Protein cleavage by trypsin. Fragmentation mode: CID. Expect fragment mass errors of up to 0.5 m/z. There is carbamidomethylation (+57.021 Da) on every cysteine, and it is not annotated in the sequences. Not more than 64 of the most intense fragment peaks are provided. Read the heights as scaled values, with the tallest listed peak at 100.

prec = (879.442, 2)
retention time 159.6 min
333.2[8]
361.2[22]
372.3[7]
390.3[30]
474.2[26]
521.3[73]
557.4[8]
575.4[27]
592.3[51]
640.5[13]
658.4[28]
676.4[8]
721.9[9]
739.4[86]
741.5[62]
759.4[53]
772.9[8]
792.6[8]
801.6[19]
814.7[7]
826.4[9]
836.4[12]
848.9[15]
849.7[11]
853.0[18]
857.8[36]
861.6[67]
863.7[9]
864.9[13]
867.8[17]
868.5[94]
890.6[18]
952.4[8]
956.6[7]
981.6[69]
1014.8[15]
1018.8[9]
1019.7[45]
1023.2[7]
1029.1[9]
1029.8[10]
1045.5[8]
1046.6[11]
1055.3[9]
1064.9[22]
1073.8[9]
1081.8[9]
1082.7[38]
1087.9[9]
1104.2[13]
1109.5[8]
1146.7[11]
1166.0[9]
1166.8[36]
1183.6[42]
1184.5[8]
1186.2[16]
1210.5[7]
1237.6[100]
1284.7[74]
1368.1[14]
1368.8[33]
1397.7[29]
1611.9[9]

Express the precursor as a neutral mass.
Neutral mass = 2 × (m/z − 1.00728) = 1756.869 Da.

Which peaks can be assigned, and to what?
333.2 [a3], 361.2 [b3], 372.3 [y3-H2O], 390.3 [y3], 474.2 [b4], 521.3 [y4], 557.4 [b5-H2O], 575.4 [b5], 592.3 [y5], 658.4 [b6-H2O], 676.4 [b6], 739.4 [y6], 759.4 [b7-H2O], 772.9 [y13²⁺], 792.6 [y14-H2O²⁺], 801.6 [y14²⁺], 868.5 [y7], 890.6 [b8], 981.6 [y8], 1019.7 [b9], 1082.7 [y9], 1166.8 [b10], 1183.6 [y10], 1184.5 [y10 iso1], 1237.6 [b11], 1284.7 [y11], 1368.8 [b12], 1397.7 [y12], 1611.9 [b14]

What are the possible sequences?
- (carb)-LGFITTTLEFAMQDK	90%

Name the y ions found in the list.
y3, y4, y5, y6, y7, y8, y9, y10, y11, y12, y13 and y14.

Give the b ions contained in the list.
b3, b4, b5, b6, b8, b9, b10, b11, b12 and b14.

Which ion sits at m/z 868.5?
Identity of m/z 868.5: y7 - the last 7 residues (EFAMQDK), charge 1+.

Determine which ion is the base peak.
m/z 1237.6 represents b11, namely the first 11 residues (LGFITTTLEFA), charge 1+.